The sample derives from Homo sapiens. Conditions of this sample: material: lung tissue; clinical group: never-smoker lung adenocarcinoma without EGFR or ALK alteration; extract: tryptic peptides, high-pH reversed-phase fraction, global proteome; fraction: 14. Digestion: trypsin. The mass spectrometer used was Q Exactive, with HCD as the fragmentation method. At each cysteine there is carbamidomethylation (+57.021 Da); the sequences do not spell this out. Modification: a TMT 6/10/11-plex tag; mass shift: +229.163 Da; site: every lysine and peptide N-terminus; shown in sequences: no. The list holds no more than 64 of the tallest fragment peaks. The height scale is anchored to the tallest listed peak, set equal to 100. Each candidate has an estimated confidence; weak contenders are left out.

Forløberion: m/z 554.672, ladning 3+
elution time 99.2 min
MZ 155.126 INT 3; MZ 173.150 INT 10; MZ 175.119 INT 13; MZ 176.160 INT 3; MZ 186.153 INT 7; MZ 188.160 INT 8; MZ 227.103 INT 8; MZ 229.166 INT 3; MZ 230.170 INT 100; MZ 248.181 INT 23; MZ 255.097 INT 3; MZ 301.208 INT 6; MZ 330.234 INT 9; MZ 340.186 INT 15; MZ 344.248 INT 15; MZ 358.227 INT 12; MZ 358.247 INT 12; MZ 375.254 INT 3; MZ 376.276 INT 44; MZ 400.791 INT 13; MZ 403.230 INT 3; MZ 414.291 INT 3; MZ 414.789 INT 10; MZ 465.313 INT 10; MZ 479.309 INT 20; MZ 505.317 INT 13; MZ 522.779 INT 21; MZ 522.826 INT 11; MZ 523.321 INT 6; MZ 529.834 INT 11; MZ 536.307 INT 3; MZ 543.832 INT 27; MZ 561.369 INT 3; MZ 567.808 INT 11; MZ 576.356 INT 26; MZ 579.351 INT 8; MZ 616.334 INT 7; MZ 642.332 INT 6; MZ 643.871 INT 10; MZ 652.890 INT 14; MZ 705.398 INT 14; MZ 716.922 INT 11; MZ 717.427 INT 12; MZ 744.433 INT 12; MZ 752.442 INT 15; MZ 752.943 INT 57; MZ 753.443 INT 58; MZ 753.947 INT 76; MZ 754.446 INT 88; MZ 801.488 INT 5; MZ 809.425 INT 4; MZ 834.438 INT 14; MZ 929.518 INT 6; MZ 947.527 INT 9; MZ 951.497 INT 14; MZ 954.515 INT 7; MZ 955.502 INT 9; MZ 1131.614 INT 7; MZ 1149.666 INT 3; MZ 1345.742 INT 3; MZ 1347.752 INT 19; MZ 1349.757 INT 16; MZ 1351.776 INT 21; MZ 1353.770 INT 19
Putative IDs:
#1 QKLEEAEK [very high, 99%]
Formula: C65[13C]12H131N14[15N]3O22
Calculated monoisotopic mass: 1660.9968 Da
Explained intensity: 34%
Backbone bonds with an ion: 7 of 7
Measured neutral mass: 1660.994 Da
Ion assignments: 230.170 whole tag, 330.234 a1, 358.227 b1, 358.247 b2²⁺, 376.276 y1, 414.789 b3²⁺, 479.309 b4²⁺, 505.317 y2, 543.832 b5²⁺, 576.356 y3, 579.351 b6²⁺, 643.871 b7²⁺, 652.890 y7²⁺, 705.398 y4, 834.438 y5, 929.518 y6-H2O, 947.527 y6